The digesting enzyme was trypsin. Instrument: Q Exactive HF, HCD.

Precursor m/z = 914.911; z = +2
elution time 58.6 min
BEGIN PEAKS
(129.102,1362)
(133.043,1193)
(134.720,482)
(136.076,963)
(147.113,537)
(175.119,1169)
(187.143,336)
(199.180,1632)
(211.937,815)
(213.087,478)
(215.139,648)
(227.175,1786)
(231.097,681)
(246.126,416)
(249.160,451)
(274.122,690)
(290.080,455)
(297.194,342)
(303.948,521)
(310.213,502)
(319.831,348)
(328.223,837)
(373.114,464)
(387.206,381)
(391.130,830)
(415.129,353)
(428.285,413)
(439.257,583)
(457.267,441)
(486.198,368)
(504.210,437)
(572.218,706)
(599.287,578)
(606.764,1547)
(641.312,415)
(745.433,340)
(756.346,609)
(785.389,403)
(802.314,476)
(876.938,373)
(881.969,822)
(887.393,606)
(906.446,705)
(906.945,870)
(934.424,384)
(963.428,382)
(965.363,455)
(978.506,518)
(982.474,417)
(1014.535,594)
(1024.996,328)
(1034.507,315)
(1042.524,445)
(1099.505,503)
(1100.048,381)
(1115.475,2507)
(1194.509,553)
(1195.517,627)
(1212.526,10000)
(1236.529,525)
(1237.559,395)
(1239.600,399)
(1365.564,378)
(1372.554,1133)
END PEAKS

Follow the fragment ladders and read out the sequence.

The 2+ precursor at m/z 914.911 corresponds to a neutral mass of 1827.807 Da.

With water plus a proton (19.018) as the starting point, the y ladder from the C-terminus reads:
y1 147.113: +128.095 = K
y? 641.312: +494.199 = a gap that this step does not resolve
y? 756.346: +115.034 = D
y? 887.393: +131.047 = M
y? 1115.475: +228.082 = possibly M + P, or N + N
y? 1212.526: +97.051 = P
y? 1372.554: +160.028 = C(+57.02)
What is left from the last y ion to MH+: 456.26 = a gap that this step does not resolve

Start at 1.007 (a proton) and follow the b series from the N-terminus:
b2 227.175: +226.168 = maybe L/I + L/I
b3 328.223: +101.048 = T
b4 457.267: +129.044 = E

The steps fix [226.168]TEC[+57.0215]P[228.082]MD[494.199]K, where a mass stands for residues that they leave open.

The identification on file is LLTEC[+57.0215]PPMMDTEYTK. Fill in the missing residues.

The gap of 226.168 is LL, calculated 226.168.
The gap of 228.082 is PM, calculated 228.093.
The gap of 494.199 is TEYT, calculated 494.201.
The whole peptide comes to 1827.809 Da, against 1827.807 measured.

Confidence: high, 99%
Fragment assignments:
- y(1)-H2O+, 129.102
- Imm-C(cam), 133.043
- Imm-Y, 136.076
- y(1)+, 147.113
- internal LT-CO, 187.143
- a(2)+, 199.180
- internal TE-H2O, 213.087
- internal LT, 215.139
- b(2)+, 227.175
- internal TE, 231.097
- internal EC[+57.0215], 290.080
- b(3)-H2O+, 310.213
- b(3)+, 328.223
- internal TEC[+57.0215]-H2O, 373.114
- internal TEC[+57.0215], 391.130
- b(4)-H2O+, 439.257
- b(4)+, 457.267
- internal LTEC[+57.0215], 504.210
- internal PPMMD, 572.218
- b(5)-H2O+, 599.287
- y(10)++, 606.764
- y(5)+, 641.312
- y(6)+, 756.346
- y(7)+, 887.393
- y(9)+, 1115.475
- y(10)-H2O+, 1194.509
- y(10)-NH3+, 1195.517
- y(10)+, 1212.526
- y(11)+, 1372.554